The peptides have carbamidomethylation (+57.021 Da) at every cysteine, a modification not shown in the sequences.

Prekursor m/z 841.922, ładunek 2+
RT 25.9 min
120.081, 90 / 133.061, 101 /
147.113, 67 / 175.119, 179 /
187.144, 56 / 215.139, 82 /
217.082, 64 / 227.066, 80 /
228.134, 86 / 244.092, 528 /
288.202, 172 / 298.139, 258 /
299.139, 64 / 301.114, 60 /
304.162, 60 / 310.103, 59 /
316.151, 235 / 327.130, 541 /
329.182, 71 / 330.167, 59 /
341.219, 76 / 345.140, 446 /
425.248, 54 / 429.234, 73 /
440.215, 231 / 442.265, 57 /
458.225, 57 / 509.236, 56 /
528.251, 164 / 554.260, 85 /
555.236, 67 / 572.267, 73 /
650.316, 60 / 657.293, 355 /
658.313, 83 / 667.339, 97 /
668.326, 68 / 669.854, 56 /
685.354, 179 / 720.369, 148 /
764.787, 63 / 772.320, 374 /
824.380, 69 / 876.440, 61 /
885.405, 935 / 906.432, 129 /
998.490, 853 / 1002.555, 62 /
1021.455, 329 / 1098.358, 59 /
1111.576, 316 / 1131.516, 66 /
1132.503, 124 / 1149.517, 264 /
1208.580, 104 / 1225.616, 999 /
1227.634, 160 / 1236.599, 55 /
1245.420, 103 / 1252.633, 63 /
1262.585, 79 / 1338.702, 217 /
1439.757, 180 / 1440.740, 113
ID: DQTINLILDESHER
Probability correct: 99%
Modifications: none
Molecular formula: C70H115N21O27
Explained intensity: 69%
Source protein: U6 snRNA-associated Sm-like protein LSm8 (LSM8, O95777)
Protein positions: 31-44
Precursor neutral mass: 1681.829 Da
Peaks accounted for: 175.119 y1 | 187.144 int TI-CO | 215.139 int TI | 217.082 int ES | 227.066 b2-NH3 | 228.134 int IN | 244.092 b2 | 304.162 y2 | 327.130 b3-H2O | 329.182 int TIN | 341.219 int INL | 345.140 b3 | 440.215 b4-H2O | 442.265 int TINL | 458.225 b4 | 528.251 y4 | 554.260 b5-H2O | 555.236 b5-NH3 | 572.267 b5 | 657.293 y5 | 667.339 b6-H2O | 668.326 b6-NH3 | 669.854 y11++ | 685.354 b6 | 772.320 y6 | 885.405 y7 | 998.490 y8 | 1111.576 y9 | 1208.580 y10-NH3 | 1225.616 y10 | 1338.702 y11 | 1439.757 y12

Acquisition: The sample was sourced from Homo sapiens. Sample details: run type: fraction series; strain: Hep3B; material: cells; health: hepatocellular carcinoma; method: Q Exactive, data-dependent LC-MS/MS; fraction: fraction 22. Frag. method: HCD.